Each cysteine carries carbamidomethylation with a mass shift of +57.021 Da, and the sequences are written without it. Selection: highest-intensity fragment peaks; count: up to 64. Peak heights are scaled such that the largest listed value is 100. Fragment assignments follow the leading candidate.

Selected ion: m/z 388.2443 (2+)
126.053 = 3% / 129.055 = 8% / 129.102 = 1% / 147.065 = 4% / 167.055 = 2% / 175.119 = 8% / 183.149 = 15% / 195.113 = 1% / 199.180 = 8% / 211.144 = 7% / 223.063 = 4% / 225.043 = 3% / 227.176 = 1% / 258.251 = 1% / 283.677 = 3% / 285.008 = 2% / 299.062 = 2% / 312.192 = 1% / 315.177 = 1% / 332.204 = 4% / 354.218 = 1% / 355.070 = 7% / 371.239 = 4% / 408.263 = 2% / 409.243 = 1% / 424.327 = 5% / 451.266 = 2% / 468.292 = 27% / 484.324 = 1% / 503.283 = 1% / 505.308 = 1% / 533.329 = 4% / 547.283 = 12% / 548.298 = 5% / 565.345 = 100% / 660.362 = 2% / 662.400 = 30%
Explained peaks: 175.119 = y1 | 565.345 = y5 | 662.400 = y6 | 211.144 = b2 | 183.149 = a2 | 195.113 = internal-PP
Rank 1: LPVPPPR
Reliability: 0.30
Other possibilities: IPVPPPR, 0.30; anything else, 0.40
I/L variants: identical fragment masses.
Observed mass: 774.474 Da

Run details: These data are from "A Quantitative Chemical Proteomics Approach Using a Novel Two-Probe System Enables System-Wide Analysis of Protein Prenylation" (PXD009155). Organisms in this study: Homo sapiens and Mus musculus. The protease used was trypsin. Data were collected on Q Exactive.